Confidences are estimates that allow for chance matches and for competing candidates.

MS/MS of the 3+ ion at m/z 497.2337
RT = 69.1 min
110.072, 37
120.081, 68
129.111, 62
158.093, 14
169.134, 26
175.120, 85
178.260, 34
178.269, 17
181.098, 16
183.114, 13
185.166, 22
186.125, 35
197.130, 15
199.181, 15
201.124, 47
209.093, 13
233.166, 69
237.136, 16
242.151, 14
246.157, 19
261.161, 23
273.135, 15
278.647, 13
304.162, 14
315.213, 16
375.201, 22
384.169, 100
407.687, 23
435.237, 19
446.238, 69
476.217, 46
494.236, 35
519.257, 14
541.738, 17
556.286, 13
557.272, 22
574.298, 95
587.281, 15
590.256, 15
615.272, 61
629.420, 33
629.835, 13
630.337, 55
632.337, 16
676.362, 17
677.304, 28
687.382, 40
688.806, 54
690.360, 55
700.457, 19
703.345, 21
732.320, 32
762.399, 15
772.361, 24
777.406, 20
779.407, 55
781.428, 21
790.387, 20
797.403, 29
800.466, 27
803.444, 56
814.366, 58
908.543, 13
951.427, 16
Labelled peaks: 175.120 (y1); 677.304 (y5); 814.366 (y6); 407.687 (y6^2+); 951.427 (y7); 476.217 (y7^2+); 541.738 (y8^2+); 615.272 (y9^2+); 688.806 (y10^2+); 261.161 (b2); 158.093 (y1-17); 233.166 (a2); 110.072 (imm(H)); 120.081 (imm(F))
Assignment: IFFMHHC(+57.02)NIDR [near certain, 99%]
Modified residues: carbamidomethylation on C7
Calculated monoisotopic mass: 1488.6755 Da
Bonds covered: 7 of 10
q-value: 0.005
Species: Rhizobium etli

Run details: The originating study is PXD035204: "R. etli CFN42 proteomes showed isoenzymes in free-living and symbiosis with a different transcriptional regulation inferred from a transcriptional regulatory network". The sample derives from Rhizobium etli CFN 42. Sample details: strain: CFN42; material: bacteroids from root nodules; setting: symbiosis with Phaseolus vulgaris; time: 18 days post-inoculation. Proteins were subjected to digestion with trypsin. Measured on LTQ (HCD).